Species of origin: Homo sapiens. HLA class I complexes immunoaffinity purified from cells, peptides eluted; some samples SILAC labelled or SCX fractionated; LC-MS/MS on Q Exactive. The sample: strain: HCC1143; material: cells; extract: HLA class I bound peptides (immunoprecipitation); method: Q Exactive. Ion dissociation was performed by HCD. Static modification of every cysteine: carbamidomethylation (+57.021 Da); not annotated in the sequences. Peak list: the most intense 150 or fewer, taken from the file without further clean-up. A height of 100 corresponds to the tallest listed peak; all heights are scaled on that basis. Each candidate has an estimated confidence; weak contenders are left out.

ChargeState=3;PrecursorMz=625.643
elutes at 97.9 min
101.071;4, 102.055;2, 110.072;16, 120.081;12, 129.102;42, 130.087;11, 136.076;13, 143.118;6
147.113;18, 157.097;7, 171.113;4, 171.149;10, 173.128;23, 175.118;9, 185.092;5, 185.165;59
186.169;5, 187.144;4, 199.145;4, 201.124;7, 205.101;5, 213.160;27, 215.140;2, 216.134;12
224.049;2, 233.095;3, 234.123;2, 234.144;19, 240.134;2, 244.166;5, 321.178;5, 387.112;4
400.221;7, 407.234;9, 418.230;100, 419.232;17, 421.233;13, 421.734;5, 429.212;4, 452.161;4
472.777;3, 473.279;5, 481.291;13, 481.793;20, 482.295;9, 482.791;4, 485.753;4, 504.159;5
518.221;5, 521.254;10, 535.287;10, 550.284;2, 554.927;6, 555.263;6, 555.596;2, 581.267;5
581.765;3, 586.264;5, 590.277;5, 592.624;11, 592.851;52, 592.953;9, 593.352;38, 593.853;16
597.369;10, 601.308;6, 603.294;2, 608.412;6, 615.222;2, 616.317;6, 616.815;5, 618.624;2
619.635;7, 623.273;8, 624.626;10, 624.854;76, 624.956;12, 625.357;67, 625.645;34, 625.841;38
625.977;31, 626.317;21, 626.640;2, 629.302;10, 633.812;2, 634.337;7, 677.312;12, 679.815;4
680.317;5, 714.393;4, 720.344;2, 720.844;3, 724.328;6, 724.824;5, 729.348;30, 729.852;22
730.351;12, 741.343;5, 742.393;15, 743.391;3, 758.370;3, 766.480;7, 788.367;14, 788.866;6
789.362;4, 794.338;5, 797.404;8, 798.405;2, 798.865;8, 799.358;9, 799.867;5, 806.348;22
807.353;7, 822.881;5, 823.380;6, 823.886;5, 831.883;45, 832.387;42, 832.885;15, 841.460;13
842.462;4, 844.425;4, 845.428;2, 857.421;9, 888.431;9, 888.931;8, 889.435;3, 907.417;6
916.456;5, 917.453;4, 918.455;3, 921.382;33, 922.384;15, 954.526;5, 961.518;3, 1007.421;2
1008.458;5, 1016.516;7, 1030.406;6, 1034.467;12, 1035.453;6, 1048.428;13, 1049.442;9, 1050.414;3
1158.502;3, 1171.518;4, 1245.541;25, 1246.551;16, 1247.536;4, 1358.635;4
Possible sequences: {"VLSKEFHLN(+0.98)ESGDPSSK": 0.99}
PTMs: deamidation on N9; Formula: C81H127N21O30; Monoisotopic mass: 1873.9058 Da; Bond coverage: 14 of 16; Protein: Protein SET (SET, Q01105); Location: 151-167; Taxon: Homo sapiens
Fragment annotation:
102.055,imm E
110.072,imm H
120.081,imm F
129.102,y1-H2O
130.087,y1-NH3
147.113,y1
157.097,internal PS-CO
173.128,internal LS-CO
185.092,internal PS
185.165,a2
186.169,a2 isotope
201.124,internal LS
213.160,b2
216.134,y2-H2O
234.144,y2
321.178,y3
400.221,y4-H2O
418.230,y4
419.232,y4 isotope
421.233,b7^2
421.734,b7^2 isotope
535.287,b9^2
554.927,y15^3
555.263,y15^3 isotope
555.596,y15^3 2nd isotope
586.264,y11^2
590.277,y6
592.624,y16^3
619.635,p-H2O^3
625.645,p^3
625.977,p^3 isotope
626.317,p^3 2nd isotope
677.312,y7
720.344,b13-H2O^2
720.844,b13-NH3^2
724.328,y13^2
724.824,y13^2 isotope
729.348,b13^2
729.852,b13^2 isotope
730.351,b13^2 2nd isotope
788.367,y14^2
788.866,y14^2 isotope
789.362,y14^2 2nd isotope
806.348,y8
807.353,y8 isotope
822.881,y15-H2O^2
823.380,y15-NH3^2
823.886,y15-NH3^2 isotope
831.883,y15^2
832.387,y15^2 isotope
832.885,y15^2 2nd isotope
841.460,b7
842.462,b7 isotope
888.431,y16^2
888.931,y16^2 isotope
889.435,y16^2 2nd isotope
921.382,y9
922.384,y9 isotope
954.526,b8
1034.467,y10
1171.518,y11